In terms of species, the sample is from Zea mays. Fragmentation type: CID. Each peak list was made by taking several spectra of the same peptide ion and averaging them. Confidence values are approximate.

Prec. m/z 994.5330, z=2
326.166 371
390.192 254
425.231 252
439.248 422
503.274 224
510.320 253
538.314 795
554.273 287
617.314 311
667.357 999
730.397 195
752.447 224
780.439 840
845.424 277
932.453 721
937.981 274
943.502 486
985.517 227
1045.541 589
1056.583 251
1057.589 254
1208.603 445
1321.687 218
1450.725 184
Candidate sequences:
* LPDLVELYLSDLNLENK | confident, 99%
Elemental formula: C90H146N20O30 | Matched intensity: 100% | Stretches of unproven order: P2-D3, E15-K17
Peak assignments: b6+ 667.357 | b7+ 780.439 | b5+ 538.314 | y8+ 932.453 | y9+ 1045.541 | b8+ 943.502 | y10+ 1208.603 | b4+ 439.248 | b3+ 326.166 | y5+ 617.314 | int. PDLVE 554.273 | y7+ 845.424 | y16++ 937.981 | y3+ 390.192 | b9+ isotope 1057.589 | a5+ 510.320 | int. PDLV 425.231 | b9+ 1056.583 | parent-H2O++ 985.517 | y4+ 503.274 | a7+ 752.447 | y11+ 1321.687 | y6+ 730.397 | y12+ 1450.725